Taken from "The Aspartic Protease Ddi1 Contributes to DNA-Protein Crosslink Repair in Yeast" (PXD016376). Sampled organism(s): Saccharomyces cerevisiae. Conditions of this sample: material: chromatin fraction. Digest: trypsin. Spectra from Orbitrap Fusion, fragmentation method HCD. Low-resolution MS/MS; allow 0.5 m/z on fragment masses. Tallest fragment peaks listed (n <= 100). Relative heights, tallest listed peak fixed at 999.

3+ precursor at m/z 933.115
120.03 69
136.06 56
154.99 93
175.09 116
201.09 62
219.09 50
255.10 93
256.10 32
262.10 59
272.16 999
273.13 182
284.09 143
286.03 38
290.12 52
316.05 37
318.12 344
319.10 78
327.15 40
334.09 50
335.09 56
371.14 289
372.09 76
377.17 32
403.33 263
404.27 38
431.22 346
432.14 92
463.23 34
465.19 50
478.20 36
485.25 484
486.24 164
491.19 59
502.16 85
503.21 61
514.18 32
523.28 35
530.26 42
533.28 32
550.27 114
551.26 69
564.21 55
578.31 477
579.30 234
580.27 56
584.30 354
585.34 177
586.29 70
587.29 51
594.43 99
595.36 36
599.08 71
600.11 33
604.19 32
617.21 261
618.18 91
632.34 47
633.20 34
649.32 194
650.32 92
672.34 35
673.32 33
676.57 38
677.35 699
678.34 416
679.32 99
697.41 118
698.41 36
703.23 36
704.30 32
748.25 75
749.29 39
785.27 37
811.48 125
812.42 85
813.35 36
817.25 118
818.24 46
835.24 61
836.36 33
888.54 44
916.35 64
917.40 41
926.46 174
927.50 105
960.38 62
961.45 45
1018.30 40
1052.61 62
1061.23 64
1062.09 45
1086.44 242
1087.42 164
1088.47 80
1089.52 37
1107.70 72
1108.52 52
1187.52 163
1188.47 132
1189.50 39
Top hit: PGYIFVPADFADMSVTC[+57.0215]DNLVNVPR
How sure: 0.99
Close rivals: none in contention
PTMs: carbamidomethylation on C17; Intensity explained: 62%; Taxon: Saccharomyces cerevisiae; Observed mass: 2796.323 Da; Stretches of unproven order: P1-G2, P7-D9, F10-V15
Fragment ions:
120.03 → imm. F
136.06 → imm. Y
154.99 → b2
175.09 → y1
255.10 → y2-NH3
272.16 → y2
290.12 → a3
318.12 → b3
371.14 → y3
372.09 → y3 M+1
431.22 → b4
432.14 → b4 M+1
485.25 → y4
486.24 → y4 M+1
550.27 → a5
578.31 → b5
579.30 → b5 M+1
584.30 → y5
585.34 → y5 M+1
594.43 → y10++
649.32 → a6
677.35 → b6
697.41 → y6
698.41 → y6 M+1
811.48 → y7
812.42 → y7 M+1
926.46 → y8
927.50 → y8 M+1
960.38 → b9
961.45 → b9 M+1
1086.44 → y9
1087.42 → y9 M+1
1187.52 → y10
1188.47 → y10 M+1